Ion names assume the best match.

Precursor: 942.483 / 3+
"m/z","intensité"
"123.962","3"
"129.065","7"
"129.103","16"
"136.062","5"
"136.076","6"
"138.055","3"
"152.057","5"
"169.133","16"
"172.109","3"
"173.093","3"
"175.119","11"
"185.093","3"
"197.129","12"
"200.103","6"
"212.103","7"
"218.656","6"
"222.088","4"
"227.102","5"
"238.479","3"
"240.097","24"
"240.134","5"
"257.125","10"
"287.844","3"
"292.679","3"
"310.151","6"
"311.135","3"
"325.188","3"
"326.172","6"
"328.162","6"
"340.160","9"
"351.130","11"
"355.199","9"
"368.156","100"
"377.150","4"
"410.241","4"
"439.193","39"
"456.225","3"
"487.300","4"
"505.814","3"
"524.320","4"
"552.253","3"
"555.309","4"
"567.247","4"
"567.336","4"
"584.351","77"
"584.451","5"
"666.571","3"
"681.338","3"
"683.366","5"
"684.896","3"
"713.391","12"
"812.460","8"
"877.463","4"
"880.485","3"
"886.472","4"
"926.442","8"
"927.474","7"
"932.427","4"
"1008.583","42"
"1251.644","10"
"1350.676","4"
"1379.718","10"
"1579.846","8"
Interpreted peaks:
y1+ 175.12
y4+ 487.30
y5+ 584.35
y5++ 292.68
y6+ 713.39
y7+ 812.46
y9+ 1008.58
y12+ 1379.72
y14+ 1579.85
b2+ 240.10
b3+ 368.16
b4+ 439.19
b5+ 567.25
b2-H2O+ 222.09
b3-NH3+ 351.13
a2+ 212.10
a3+ 340.16
internal PV-CO 169.13
internal QA-CO 172.11
internal PS 185.09
internal PV 197.13
internal QA 200.10
internal EP 227.10
internal QQ 257.13
internal QPV 325.19
internal PVE 326.17
internal QQA 328.16
internal PEK 355.20
internal PPSK 410.24
internal PEKTV 555.31
internal PEKTVQ 683.37
Top candidate: (-17.03)-QQQAQPVEPEKTVQNEPVVEPPSKR
P(correct): 0.99
Modifications: cyclisation to pyroglutamate on the N-terminus; Molecular formula: C122H197N35O42; Calculated monoisotopic mass: 2824.4355 Da; Bond coverage: 12 of 24

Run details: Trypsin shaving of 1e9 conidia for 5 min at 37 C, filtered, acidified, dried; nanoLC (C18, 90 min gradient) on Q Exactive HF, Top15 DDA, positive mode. Sample conditions: material: conidial surface peptides (trypsin shaving); medium: potato dextrose agar. The enzyme used for digestion was trypsin. Mass spectrometer used: Q Exactive HF.